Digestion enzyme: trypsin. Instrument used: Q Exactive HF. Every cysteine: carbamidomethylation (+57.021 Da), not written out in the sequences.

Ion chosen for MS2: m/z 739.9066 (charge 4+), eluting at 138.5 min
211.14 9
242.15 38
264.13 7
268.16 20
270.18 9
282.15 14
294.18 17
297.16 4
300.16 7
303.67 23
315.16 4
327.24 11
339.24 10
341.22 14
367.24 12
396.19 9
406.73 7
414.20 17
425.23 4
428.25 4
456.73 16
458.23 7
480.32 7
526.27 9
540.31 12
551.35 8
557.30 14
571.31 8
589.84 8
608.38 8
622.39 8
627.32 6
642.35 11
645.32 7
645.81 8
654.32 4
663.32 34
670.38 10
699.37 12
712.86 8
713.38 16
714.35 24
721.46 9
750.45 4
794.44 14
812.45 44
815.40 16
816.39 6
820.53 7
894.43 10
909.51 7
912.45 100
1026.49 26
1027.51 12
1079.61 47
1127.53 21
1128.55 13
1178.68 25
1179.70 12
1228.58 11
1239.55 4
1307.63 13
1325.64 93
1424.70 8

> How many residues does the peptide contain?
Number of residues: 30.

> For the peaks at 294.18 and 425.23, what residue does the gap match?
With a residue mass of 131.04, methionine (M) matches the gap of 131.05.

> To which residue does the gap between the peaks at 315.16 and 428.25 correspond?
The step is 113.09; leucine or isoleucine (L/I) has residue mass 113.08 and matches it.

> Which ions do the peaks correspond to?
211.14: internal-PL; 242.15: internal-LAG; 268.16: internal-PLG; 270.18: internal-LGV; 282.15: internal-PTT-18; 294.18: y2; 297.16: b4-18; 300.16: internal-PTT; 315.16: b4; 341.22: internal-GVLA; 367.24: internal-PLGV; 414.20: internal-PTTN; 425.23: y3; 428.25: b5; 456.73: y8^2+; 480.32: internal-PLGVL; 526.27: y4; 551.35: internal-PLGVLA; 557.30: b6; 627.32: y5; 654.32: y12-18^2+; 663.32: y12^2+; 670.38: b7; 712.86: y13^2+; 714.35: y6; 794.44: b9-18; 812.45: b9; 815.40: y7; 894.43: y8-18; 909.51: b10; 912.45: y8; 1026.49: y9; 1079.61: b12; 1127.53: y10; 1178.68: b13; 1228.58: y11; 1307.63: y12-18; 1325.64: y12; 1424.70: y13

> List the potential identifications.
VAGSIEIAAPLGVLAGIVPTTNPTSTTMFK
Reliability: very high

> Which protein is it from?
Aldehyde-alcohol dehydrogenase (adhE, A0AAX1K2M4), residues 105 to 134.

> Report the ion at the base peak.
That's y8 at m/z 912.45, in other words the last 8 residues (PTSTTMFK), charge 1+.